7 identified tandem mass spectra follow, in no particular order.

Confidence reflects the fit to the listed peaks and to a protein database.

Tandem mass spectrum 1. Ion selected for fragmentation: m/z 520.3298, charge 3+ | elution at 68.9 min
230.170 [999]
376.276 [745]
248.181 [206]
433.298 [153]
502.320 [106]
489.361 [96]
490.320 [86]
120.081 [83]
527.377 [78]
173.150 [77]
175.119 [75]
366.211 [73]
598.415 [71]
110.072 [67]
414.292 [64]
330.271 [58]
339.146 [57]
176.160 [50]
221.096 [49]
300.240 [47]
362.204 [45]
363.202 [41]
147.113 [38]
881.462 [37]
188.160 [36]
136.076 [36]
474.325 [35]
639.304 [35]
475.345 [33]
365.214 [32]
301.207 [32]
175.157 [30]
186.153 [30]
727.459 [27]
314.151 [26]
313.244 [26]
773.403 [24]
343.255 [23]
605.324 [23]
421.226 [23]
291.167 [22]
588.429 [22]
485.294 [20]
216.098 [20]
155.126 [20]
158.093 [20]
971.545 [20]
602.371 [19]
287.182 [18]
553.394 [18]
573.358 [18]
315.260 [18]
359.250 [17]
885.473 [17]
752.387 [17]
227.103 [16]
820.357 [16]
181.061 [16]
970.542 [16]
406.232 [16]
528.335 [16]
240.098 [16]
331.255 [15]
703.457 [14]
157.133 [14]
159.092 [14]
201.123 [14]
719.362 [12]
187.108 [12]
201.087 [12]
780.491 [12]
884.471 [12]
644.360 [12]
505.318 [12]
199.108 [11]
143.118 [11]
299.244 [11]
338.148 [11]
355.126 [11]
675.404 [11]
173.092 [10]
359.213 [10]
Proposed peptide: [+229.1629]-ALLAEQDVLK[+229.1629] as its M+1 isotope (highly likely, 90%)
Observed mass: 1557.968 Da (M+1 peak) | Stretches of unproven order: none
Peaks accounted for: whole tag at 230.170, b(1) at 301.207, y(1)-17 at 359.250, y(1) at 376.276, b(2) at 414.292, y(2) at 489.361, b(3) at 527.377, y(3) at 588.429, b(4) at 598.415, y(4) at 703.457, b(5) at 727.459, b(7) at 970.542, b(7) M+1 at 971.545

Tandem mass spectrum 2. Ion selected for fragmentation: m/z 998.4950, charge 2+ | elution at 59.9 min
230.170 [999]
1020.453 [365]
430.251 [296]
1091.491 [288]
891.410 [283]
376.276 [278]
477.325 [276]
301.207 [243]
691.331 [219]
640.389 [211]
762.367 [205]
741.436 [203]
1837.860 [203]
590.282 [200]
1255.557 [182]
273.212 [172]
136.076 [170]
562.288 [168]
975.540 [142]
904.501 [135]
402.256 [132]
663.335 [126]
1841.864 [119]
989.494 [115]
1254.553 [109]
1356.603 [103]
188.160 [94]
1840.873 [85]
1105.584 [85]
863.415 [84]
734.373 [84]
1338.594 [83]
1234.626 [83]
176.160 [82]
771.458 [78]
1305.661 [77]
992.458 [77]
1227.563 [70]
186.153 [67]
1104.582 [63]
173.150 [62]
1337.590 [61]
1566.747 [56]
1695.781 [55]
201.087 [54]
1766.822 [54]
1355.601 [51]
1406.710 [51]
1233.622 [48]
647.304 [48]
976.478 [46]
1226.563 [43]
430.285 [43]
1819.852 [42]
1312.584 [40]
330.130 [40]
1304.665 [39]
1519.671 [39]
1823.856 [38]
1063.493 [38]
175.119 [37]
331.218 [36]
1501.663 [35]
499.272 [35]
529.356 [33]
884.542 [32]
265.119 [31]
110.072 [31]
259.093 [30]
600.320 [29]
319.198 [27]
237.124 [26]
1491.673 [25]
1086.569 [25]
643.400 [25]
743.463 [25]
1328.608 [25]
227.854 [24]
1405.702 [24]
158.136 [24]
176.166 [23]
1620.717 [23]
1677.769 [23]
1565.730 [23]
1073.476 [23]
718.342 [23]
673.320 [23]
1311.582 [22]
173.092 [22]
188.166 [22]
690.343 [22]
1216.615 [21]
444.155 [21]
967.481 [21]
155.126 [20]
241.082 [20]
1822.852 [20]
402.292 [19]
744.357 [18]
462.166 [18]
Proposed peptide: [+229.1629]-AEC[+57.0215]TAEEAYTYTK[+229.1629] as its M+1 isotope (almost certain, 99%)
Observed mass: 1994.975 Da (M+1 peak) | Stretches of unproven order: none
Peaks accounted for: immonium Y at 136.076, int TA at 173.092, int AE at 201.087, whole tag at 230.170, int YT-28 at 237.124, int EE-18 at 241.082, int EE at 259.093, int YT at 265.119, a(1) at 273.212, b(1) at 301.207, int AEE at 330.130, y(1) at 376.276, a(2) at 402.256, b(2) at 430.251, int EC[+57.0215]TA at 462.166, y(2) at 477.325, a(3) at 562.288, b(3) at 590.282, y(3) at 640.389, a(4) at 663.335, b(4)-18 at 673.320, b(4) at 691.331, a(5) at 734.373, y(4) at 741.436, b(5)-18 at 744.357, b(5) at 762.367, a(6) at 863.415, b(6) at 891.410, y(5) at 904.501, y(6) at 975.540, a(7) at 992.458, b(7) at 1020.453, a(8) at 1063.493, b(8)-18 at 1073.476, y(7)-18 at 1086.569, b(8) at 1091.491, y(7) at 1104.582, y(7) M+1 at 1105.584, a(9) at 1226.563, a(9) M+1 at 1227.563, y(8) at 1233.622, y(8) M+1 at 1234.626, b(9) at 1254.553, b(9) M+1 at 1255.557, y(9) at 1304.665, y(9) M+1 at 1305.661, b(10)-18 at 1337.590, b(10)-18 M+1 at 1338.594, b(10) at 1355.601, b(10) M+1 at 1356.603, y(10) at 1405.702, y(10) M+1 at 1406.710, y(11) at 1565.730, y(12)-17 at 1677.769

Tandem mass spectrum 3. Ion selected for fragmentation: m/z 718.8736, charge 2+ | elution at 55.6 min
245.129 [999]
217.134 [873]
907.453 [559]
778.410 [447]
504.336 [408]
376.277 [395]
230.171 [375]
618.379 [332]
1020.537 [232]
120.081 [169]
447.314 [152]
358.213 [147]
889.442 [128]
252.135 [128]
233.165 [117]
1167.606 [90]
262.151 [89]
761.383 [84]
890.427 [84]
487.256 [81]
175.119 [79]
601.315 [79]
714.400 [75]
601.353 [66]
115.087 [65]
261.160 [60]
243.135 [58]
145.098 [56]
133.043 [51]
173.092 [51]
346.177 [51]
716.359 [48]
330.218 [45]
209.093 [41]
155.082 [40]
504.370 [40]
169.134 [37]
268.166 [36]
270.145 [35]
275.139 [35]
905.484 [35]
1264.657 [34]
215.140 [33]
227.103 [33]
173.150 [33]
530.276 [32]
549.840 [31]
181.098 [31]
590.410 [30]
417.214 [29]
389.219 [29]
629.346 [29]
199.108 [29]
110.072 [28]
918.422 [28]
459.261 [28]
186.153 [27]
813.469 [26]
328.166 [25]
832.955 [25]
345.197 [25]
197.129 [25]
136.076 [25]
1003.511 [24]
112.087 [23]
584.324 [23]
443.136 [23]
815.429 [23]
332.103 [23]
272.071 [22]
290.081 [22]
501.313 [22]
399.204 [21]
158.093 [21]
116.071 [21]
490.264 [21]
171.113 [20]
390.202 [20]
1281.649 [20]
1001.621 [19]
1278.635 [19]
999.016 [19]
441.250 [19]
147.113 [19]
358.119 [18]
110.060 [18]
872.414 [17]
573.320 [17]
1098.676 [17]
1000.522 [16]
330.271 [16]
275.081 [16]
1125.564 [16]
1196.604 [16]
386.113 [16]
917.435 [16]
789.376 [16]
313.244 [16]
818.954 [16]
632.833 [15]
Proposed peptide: ATPFIEC[+57.0215]NGAK[+229.1629] (almost certain, 99%)
Observed mass: 1435.733 Da | Stretches of unproven order: A1-T2
Peaks accounted for: immonium F at 120.081, immonium C(cam) at 133.043, a(2) at 145.098, b(2)-18 at 155.082, int TP-28 at 171.113, b(2) at 173.092, int TP-18 at 181.098, int TP at 199.108, int IE-28 at 215.140, int PF-28 at 217.134, whole tag at 230.171, int FI-28 at 233.165, int IE at 243.135, int PF at 245.129, b(3)-18 at 252.135, int FI at 261.160, b(3) at 270.145, int EC[+57.0215]-18 at 272.071, int C[+57.0215]N at 275.081, int EC[+57.0215] at 290.081, int TPF-18 at 328.166, int C[+57.0215]NG at 332.103, int TPF at 346.177, int PFI at 358.213, y(1) at 376.277, a(4) at 389.219, int FIE at 390.202, b(4)-18 at 399.204, b(4) at 417.214, y(2) at 447.314, int TPFI at 459.261, int PFIE at 487.256, y(3) at 504.336, y(4)-17 at 601.353, y(4) at 618.379, y(9)^2 at 632.833, y(5)-17 at 761.383, y(5) at 778.410, y(6)-18 at 889.442, y(6)-17 at 890.427, y(6) at 907.453, y(7)-17 at 1003.511, y(7) at 1020.537, y(8) at 1167.606, y(9) at 1264.657

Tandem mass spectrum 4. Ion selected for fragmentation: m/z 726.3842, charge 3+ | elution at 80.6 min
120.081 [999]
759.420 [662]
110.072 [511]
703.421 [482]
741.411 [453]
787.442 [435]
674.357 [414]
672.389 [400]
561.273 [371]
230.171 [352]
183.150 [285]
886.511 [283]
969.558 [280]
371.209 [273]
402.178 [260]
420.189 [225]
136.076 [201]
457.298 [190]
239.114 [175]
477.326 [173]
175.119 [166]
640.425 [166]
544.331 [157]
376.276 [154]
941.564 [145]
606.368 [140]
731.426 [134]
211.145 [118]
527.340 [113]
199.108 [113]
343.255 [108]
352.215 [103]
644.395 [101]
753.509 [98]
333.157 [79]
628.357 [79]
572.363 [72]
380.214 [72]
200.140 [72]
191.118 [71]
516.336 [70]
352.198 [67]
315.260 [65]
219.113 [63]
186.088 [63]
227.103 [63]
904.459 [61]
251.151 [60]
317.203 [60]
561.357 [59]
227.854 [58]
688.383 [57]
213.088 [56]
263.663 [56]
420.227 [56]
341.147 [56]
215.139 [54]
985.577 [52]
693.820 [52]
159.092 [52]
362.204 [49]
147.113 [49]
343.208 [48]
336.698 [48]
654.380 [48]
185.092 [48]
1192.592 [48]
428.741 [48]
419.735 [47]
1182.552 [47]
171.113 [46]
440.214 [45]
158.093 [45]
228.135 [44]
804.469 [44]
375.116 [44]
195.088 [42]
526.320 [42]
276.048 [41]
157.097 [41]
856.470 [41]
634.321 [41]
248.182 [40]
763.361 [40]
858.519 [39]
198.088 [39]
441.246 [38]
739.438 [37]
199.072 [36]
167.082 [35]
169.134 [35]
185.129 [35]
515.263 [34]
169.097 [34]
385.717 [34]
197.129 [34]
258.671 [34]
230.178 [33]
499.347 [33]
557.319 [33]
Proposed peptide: [+229.1629]-LNSQSPIFANIETIHTY (almost certain, 99%)
Observed mass: 2176.131 Da | Stretches of unproven order: F8-I11, T13-I14, H15-Y17
Peaks accounted for: immonium H at 110.072, immonium F at 120.081, immonium Y at 136.076, whole tag at 230.171, a(1) at 315.260, int FAN at 333.157, b(1) at 343.255, int TIH at 352.198, y(3)-18 at 402.178, y(3) at 420.189, b(2) at 457.298, y(4)-18 at 515.263, a(3) at 516.336, b(3)-18 at 526.320, b(3) at 544.331, y(5) at 634.321, a(4) at 644.395, b(4)-18 at 654.380, b(4) at 672.389, a(5) at 731.426, b(5)-18 at 741.411, b(5) at 759.420, y(6) at 763.361, b(6) at 856.470, a(7) at 941.564, b(7) at 969.558

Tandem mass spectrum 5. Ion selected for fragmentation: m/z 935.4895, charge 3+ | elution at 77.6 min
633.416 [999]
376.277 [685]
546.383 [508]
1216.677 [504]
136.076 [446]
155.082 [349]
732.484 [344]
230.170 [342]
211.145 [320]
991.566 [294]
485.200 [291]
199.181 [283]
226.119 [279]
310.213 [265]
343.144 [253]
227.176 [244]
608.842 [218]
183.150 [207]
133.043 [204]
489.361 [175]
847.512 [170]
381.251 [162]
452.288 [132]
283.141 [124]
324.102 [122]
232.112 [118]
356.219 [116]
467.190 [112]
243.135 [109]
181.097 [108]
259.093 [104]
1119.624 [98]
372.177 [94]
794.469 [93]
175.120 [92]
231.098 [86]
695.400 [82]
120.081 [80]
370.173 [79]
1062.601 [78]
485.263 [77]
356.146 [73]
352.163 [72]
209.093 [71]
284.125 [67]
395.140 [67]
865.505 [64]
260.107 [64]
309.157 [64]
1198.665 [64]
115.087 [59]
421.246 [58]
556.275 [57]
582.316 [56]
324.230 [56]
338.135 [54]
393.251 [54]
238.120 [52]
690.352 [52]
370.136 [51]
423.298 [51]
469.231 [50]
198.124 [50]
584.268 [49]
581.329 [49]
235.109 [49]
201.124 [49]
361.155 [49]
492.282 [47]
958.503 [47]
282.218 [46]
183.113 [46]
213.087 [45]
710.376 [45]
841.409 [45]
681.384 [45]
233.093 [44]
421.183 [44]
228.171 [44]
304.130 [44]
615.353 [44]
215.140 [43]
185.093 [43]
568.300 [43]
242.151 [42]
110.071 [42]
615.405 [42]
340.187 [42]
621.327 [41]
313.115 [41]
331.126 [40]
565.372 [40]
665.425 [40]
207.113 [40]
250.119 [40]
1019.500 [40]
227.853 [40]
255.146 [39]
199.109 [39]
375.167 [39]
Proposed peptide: LLEEPLVAAYC[+57.0215]VTEPGAGSDVSGIK[+229.1629] (almost certain, 99%)
Observed mass: 2803.447 Da | Stretches of unproven order: A9-E14, G18-S19
Peaks accounted for: immonium C(cam) at 133.043, immonium Y at 136.076, int PG at 155.082, int VT-18 at 183.113, int PL-28 at 183.150, a(2) at 199.181, int VT at 201.124, int AY-28 at 207.113, int PL at 211.145, int TE-18 at 213.087, int LE-28 at 215.140, int PGA at 226.119, b(2) at 227.176, whole tag at 230.170, int TE at 231.098, int C[+57.0215]V-28 at 232.112, int AY at 235.109, int VAA at 242.151, int LE at 243.135, int EE at 259.093, int C[+57.0215]V at 260.107, int PGAG at 283.141, int EPG at 284.125, int PLV at 310.213, int YC[+57.0215] at 324.102, int AGSD at 331.126, int EEP-18 at 338.135, int EPL at 340.187, int C[+57.0215]VT-18 at 343.144, int EEP at 356.146, b(3) at 356.219, int C[+57.0215]VT at 361.155, int PGAGS at 370.173, int LEE at 372.177, y(1) at 376.277, int PLVA at 381.251, int AYC[+57.0215] at 395.140, int PLVAA at 452.288, int LEEP at 469.231, int PGAGSD at 485.200, b(4) at 485.263, y(2) at 489.361, y(3) at 546.383, b(5) at 582.316, y(11)^2 at 608.842, int PLVAAY at 615.353, y(4)-18 at 615.405, y(4) at 633.416, b(6) at 695.400, y(5) at 732.484, b(7) at 794.469, y(6) at 847.512, b(8) at 865.505, y(8) at 991.566, y(9) at 1062.601, y(10) at 1119.624, y(11)-18 at 1198.665, y(11) at 1216.677

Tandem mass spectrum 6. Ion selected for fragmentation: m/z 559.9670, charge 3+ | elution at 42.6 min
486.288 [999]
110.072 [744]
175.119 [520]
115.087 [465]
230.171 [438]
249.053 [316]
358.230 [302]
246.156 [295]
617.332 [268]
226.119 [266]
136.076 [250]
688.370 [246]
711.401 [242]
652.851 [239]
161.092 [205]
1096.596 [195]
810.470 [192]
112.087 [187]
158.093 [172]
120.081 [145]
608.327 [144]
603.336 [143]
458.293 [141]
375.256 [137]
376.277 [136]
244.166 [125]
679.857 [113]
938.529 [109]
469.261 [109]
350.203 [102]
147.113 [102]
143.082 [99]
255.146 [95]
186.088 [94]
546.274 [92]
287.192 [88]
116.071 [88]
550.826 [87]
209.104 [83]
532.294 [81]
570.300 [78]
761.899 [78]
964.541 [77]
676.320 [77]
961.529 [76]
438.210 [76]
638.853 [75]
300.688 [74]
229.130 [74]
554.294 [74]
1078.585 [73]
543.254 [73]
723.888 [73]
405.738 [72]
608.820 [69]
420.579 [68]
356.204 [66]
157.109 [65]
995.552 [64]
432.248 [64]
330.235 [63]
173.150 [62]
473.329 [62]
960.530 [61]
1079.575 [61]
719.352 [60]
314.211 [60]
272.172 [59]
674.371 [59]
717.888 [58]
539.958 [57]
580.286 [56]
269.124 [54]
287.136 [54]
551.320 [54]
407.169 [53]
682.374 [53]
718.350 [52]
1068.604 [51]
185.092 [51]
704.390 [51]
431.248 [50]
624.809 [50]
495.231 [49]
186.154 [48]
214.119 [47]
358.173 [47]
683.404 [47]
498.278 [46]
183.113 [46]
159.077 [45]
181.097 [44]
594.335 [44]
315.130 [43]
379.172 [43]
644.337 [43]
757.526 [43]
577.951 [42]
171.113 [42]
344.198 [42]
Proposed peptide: [+229.1629]-GAQPQVQGTHAAAAAA (almost certain, 99%)
Observed mass: 1676.879 Da | Stretches of unproven order: P4-Q5
Peaks accounted for: immonium H at 110.072, y(2)-18 at 143.082, y(2) at 161.092, y(3)-18 at 214.119, whole tag at 230.171, int QGT-18 at 269.124, int QGT at 287.136, b(1) at 287.192, a(2) at 330.235, b(2) at 358.230, a(3) at 458.293, b(3)-17 at 469.261, b(3) at 486.288, p-17^3 at 554.294, b(10)-18^2 at 608.327, b(10)-17^2 at 608.820, b(10)^2 at 617.332, b(11)-17^2 at 644.337, b(11)^2 at 652.851, b(12)-17^2 at 679.857, a(5) at 683.404, b(12)^2 at 688.370, b(5) at 711.401, b(13)^2 at 723.888, b(6) at 810.470, b(7) at 938.529, b(8) at 995.552, a(9) at 1068.604, b(9)-18 at 1078.585, b(9)-17 at 1079.575, b(9) at 1096.596

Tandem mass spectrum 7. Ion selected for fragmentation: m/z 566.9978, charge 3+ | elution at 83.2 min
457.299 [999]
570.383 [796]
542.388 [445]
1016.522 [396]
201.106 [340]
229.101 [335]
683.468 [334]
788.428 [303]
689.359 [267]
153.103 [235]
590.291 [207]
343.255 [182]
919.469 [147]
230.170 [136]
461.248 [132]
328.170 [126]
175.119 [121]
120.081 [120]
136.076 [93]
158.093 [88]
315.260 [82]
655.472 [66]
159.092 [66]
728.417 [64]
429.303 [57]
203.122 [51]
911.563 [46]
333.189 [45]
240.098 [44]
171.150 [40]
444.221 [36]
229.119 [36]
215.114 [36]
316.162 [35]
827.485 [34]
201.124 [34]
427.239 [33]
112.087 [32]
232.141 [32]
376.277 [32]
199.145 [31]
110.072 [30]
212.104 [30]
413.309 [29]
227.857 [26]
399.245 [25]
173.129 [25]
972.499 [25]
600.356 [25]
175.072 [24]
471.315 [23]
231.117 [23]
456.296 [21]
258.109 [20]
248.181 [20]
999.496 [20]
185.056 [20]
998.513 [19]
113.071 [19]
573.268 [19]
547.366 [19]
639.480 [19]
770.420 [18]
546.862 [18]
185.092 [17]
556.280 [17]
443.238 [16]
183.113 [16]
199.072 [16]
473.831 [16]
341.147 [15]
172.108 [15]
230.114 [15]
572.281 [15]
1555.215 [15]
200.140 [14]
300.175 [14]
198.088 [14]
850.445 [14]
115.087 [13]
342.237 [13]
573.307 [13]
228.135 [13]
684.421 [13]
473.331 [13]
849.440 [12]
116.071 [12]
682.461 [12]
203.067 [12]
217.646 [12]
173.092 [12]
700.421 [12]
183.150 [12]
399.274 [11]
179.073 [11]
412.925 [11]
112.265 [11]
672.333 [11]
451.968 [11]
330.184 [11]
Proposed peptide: [+229.1629]-INLIPMVVEQTGR (almost certain, 99%)
Observed mass: 1697.972 Da | Stretches of unproven order: none
Peaks accounted for: immonium R-17 at 112.087, y(1)-17 at 158.093, int VV-28 at 171.150, y(1) at 175.119, int VV at 199.145, int NL-28 at 200.140, int PM-28 at 201.106, int VE-28 at 201.124, int MV-28 at 203.122, int QT-18 at 212.104, y(2)-17 at 215.114, int NL at 228.135, int PM at 229.101, int VE at 229.119, int QT at 230.114, whole tag at 230.170, int MV at 231.117, y(2) at 232.141, int EQ-18 at 240.098, int EQ at 258.109, a(1) at 315.260, y(3)-17 at 316.162, int PMV at 328.170, int MVV at 330.184, y(3) at 333.189, b(1) at 343.255, int PMVV at 427.239, a(2) at 429.303, y(4)-18 at 443.238, y(4)-17 at 444.221, b(2) at 457.299, y(4) at 461.248, a(3) at 542.388, int PMVVE at 556.280, b(3) at 570.383, y(5)-18 at 572.281, y(5)-17 at 573.268, y(5) at 590.291, a(4) at 655.472, y(6)-17 at 672.333, b(4) at 683.468, y(6) at 689.359, y(7)-18 at 770.420, y(7) at 788.428, b(6) at 911.563, y(8) at 919.469, y(9)-18 at 998.513, y(9)-17 at 999.496, y(9) at 1016.522

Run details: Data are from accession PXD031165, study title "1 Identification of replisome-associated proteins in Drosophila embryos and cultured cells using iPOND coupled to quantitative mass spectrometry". Source organism: Drosophila melanogaster. iPOND (isolation of proteins on nascent DNA) coupled to TMT quantitative proteomics was used to identify replication fork-associated proteins in post-MZT Drosophila embryos and cultured S2 cells. EdU pulse-labelled samples were compared with thymidine chase controls across biological replicates multiplexed in one TMT experiment per system. The sample: extract: iPOND streptavidin pull-down of EdU-labelled nascent chromatin; multiplexed conditions: EdU pulse and thymidine chase replicates. Enzyme: trypsin. Fragmentation = HCD.